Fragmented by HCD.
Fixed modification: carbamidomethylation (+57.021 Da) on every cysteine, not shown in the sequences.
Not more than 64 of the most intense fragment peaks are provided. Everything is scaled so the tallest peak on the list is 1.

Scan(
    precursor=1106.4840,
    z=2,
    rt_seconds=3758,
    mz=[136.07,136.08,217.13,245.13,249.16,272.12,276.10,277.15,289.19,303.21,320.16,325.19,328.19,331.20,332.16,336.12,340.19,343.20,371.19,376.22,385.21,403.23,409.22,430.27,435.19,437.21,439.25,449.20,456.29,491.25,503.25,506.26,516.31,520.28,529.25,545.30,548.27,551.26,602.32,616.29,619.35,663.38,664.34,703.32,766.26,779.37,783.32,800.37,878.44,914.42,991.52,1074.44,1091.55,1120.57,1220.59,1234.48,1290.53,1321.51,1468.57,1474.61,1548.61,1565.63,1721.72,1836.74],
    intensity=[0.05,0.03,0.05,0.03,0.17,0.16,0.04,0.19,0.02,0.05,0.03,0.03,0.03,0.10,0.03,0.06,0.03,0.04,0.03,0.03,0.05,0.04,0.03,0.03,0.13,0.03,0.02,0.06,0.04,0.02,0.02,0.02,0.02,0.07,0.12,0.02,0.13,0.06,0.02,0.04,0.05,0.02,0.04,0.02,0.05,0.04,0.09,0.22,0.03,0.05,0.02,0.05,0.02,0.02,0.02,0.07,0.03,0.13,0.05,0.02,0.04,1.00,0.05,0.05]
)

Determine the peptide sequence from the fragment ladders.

In neutral form, the 2+ precursor at m/z 1106.4840 has a mass of 2210.953 Da.

y series | from C-terminus | start H2O + H+ (19.018):
y2 276.10: +257.08 = possibly C(+57.02) + P, or E + Q
y4 529.25: +253.15 = possibly P + R
y5 616.29: +87.04 = S
y6 703.32: +87.03 = S
y7 800.37: +97.05 = P
y8 914.42: +114.05 = N
y9 1074.44: +160.02 = C(+57.02)
y10 1234.48: +160.04 = C(+57.02)
y11 1321.51: +87.03 = S
y12 1468.57: +147.06 = F
y13 1565.63: +97.06 = P
y 1721.72: +156.09 = possibly R, or G + V
y 1836.74: +115.02 = D
Taking the last y ion from MH+ leaves 375.22 = a gap, left open

b ions, from the N-terminus, starting at a proton (1.007):
b2 277.15: +276.14 = possibly L/I + Y
b3 376.22: +99.07 = V
b4 491.25: +115.03 = D
b5 548.27: +57.02 = G

Given the precursor mass, the b ion at 548.27 and the y ion at 1565.63 break bonds that are 99.07 apart: V

Result: [276.14 Da]VDGVPFSCCNPSS[253.15 Da][257.08 Da], incomplete where a mass is shown.

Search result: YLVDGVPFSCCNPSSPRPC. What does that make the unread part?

276.14 = YL (calculated 276.147)
253.15 = PR (calculated 253.154)
257.08 = PC(cam) (calculated 257.083)
Peptide mass: 2210.955 Da (calculated).

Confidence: 99%
Peaks accounted for: 136.07 -> imm(Y); 245.13 -> internal PF; 249.16 -> a2; 272.12 -> internal VDG; 276.10 -> y2; 277.15 -> b2; 328.19 -> internal LVD; 332.16 -> internal PFS; 371.19 -> internal VDGV; 376.22 -> b3; 385.21 -> internal LVDG; 491.25 -> b4; 520.28 -> a5; 529.25 -> y4; 548.27 -> b5; 616.29 -> y5; 703.32 -> y6; 766.26 -> internal PFSCCN; 783.32 -> y13++; 800.37 -> y7; 914.42 -> y8; 1074.44 -> y9; 1234.48 -> y10; 1321.51 -> y11; 1468.57 -> y12; 1548.61 -> y13-NH3; 1565.63 -> y13; 1721.72 -> y15; 1836.74 -> y16